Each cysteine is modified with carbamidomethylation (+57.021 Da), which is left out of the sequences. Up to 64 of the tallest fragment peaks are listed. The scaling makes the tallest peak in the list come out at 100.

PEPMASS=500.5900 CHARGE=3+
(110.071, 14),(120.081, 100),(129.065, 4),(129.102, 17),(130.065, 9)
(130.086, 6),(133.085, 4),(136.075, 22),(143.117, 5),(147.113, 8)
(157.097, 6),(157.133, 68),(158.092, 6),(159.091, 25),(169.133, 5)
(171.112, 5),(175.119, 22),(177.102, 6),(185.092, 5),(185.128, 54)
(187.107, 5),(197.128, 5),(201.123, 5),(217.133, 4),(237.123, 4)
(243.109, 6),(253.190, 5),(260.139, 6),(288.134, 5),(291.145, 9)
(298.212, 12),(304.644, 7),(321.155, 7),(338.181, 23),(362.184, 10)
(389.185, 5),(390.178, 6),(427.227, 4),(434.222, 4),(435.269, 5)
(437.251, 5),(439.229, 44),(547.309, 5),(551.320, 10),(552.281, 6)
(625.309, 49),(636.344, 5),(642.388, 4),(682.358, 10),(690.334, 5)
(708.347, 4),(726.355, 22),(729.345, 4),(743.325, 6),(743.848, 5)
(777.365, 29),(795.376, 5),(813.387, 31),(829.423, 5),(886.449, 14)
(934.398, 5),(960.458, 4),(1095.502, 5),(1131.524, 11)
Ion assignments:
  120.08 imm. F
  157.13 a2
  185.13 b2
  625.31 y4
  439.23 y3
  813.39 y6
  159.09 imm. W
  338.18 y2
  726.36 y5
  136.08 imm. Y
  175.12 y1
  298.21 b3
  1131.52 y10
  304.64 y4-NH3++
  321.16 y2-NH3
  243.11 int(AGGG)
  260.14 int(TW-CO)
  158.09 y1-NH3
  795.38 y6-H2O
  288.13 int(TW)
  708.35 y5-H2O
  129.07 int(AG)
  960.46 y7
ID: ALLAGGGFSTWTYR (prob. 99%)
PTMs: none; Chemical formula: C70H102N18O19; Monoisotopic mass: 1498.7569 Da; Error: -5.8 ppm; Protein's organism: Homo sapiens; Measured neutral mass: 1498.748 Da; Order not fixed by the main ion series: A1-L2

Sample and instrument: Biological source: Homo sapiens. Digestion enzyme: trypsin. Peptides were fragmented with HCD.